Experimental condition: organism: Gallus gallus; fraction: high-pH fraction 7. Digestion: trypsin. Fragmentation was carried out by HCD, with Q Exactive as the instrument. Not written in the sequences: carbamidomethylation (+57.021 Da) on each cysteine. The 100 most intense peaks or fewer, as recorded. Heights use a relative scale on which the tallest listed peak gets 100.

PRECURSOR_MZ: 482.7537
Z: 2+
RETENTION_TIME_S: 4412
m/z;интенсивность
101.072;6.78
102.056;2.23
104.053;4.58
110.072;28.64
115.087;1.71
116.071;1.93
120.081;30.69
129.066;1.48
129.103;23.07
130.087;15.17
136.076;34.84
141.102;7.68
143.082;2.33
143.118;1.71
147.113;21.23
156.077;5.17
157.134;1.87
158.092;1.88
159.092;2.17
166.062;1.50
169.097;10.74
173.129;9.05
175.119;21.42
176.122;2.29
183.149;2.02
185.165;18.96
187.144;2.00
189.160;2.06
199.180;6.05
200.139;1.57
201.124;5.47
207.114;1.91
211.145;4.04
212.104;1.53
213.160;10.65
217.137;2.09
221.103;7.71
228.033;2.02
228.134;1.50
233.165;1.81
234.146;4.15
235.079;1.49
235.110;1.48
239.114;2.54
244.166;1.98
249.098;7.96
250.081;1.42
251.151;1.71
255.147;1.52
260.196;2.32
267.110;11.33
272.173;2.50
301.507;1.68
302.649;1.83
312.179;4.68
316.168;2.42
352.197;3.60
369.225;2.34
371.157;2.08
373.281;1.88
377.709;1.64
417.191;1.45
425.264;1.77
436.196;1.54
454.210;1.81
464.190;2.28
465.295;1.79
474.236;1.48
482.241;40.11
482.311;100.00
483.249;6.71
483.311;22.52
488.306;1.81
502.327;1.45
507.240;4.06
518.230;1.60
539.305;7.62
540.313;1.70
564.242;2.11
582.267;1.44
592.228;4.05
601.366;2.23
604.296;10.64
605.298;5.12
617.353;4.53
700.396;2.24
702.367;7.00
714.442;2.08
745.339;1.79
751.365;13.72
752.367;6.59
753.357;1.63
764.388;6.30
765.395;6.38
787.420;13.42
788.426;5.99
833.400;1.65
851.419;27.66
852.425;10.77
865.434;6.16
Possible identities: {"ISM[Oxidation]EDLIK": "70%", "ISM[Oxidation]DELLK": "30%"}
Annotated peaks, taking the likeliest candidate:
102.056 imm. E
104.053 imm. M
129.103 y1-H2O
130.087 y1-NH3
147.113 y1
173.129 a2
201.124 b2
260.196 y2
373.281 y3
474.236 precursor-NH3++
488.306 y4
592.228 b5
617.353 y5
764.388 y6
787.420 y7-CH4SO
788.426 y7-CH4SO 13C
833.400 y7-H2O
851.419 y7
852.425 y7 13C